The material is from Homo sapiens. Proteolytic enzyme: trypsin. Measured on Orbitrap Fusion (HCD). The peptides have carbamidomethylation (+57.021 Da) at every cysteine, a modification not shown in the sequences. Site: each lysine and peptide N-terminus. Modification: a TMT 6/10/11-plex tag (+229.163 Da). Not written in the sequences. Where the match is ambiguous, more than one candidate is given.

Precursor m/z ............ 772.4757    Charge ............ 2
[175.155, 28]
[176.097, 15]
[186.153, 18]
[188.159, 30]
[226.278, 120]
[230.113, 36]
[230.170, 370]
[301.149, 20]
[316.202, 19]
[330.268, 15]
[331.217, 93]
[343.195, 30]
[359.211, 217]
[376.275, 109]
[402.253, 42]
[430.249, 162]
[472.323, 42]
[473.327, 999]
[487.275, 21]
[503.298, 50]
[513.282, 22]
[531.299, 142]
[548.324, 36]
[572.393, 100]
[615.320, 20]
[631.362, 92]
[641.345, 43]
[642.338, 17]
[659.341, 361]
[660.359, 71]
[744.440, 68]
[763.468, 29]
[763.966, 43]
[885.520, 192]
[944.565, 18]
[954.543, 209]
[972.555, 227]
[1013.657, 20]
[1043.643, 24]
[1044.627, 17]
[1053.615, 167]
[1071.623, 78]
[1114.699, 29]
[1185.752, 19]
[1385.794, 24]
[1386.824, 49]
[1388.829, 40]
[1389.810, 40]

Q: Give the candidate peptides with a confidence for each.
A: EATQILSVPK
P(correct): 0.99
Other possibilities: none in contention

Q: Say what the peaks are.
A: 230.113 [int(TQ)], 230.170 [tag ion], 301.149 [int(ATQ)], 331.217 [a1], 343.195 [int(TQI)], 359.211 [b1], 376.275 [y1], 402.253 [a2], 430.249 [b2], 473.327 [y2], 503.298 [a3], 513.282 [b3-H2O], 531.299 [b3], 572.393 [y3], 641.345 [b4-H2O], 763.468 [parent-H2O^2], 763.966 [parent-NH3^2], 885.520 [b6], 944.565 [a7], 954.543 [b7-H2O], 972.555 [b7], 1013.657 [y7], 1053.615 [b8-H2O], 1071.623 [b8], 1114.699 [y8]

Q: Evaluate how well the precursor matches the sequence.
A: The error is -1.2 ppm relative to the theoretical m/z of 772.4766.

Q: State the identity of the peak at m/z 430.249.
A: At m/z 430.249 the ion is b2, which denotes the first 2 residues (EA), charge 1+.